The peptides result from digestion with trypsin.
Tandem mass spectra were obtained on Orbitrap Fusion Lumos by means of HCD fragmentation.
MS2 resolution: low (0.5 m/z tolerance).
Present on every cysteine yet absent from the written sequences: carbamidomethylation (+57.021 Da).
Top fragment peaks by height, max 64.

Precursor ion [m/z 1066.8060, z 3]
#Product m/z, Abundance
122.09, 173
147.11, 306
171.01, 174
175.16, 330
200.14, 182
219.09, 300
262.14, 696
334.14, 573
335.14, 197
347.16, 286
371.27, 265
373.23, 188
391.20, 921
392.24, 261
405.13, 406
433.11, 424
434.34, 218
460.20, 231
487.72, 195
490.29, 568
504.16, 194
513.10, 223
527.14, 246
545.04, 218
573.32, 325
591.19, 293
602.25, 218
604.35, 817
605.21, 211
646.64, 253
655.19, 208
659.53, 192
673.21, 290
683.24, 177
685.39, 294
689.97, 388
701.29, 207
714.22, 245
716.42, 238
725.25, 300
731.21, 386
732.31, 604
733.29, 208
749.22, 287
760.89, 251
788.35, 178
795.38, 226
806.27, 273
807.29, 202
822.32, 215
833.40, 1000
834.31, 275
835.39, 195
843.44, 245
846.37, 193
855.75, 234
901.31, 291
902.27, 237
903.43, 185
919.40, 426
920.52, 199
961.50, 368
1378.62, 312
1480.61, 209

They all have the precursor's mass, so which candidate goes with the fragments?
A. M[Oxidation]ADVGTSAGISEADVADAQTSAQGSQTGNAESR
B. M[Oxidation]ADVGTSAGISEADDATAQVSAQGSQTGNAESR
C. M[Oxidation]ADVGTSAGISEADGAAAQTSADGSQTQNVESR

C
The counts of b and y ions that match are 14 for A, 15 for B and 18 for C.

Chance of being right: 0.99
Explained peaks: 175.16 -> y1+, 262.14 -> y2+, 391.20 -> y3+, 490.29 -> y4+, 604.35 -> y5+, 732.31 -> y6+, 833.40 -> y7+, 961.50 -> y8+, 219.09 -> b2+, 334.14 -> b3+, 433.11 -> b4+, 591.19 -> b6+, 749.22 -> b8+, 806.27 -> b9+, 919.40 -> b10+, 725.25 -> b16++, 760.89 -> b17++, 373.23 -> y3-H2O+, 573.32 -> b6-H2O+, 731.21 -> b8-H2O+, 788.35 -> b9-H2O+, 716.42 -> b16-H2O++, 689.97 -> y13++ or b15++, 1378.62 -> y13+ or b15+, 392.24 -> y3+ isotope, 605.21 -> y5+ isotope, 733.29 -> y6+ isotope, 834.31 -> y7+ isotope, 920.52 -> b10+ isotope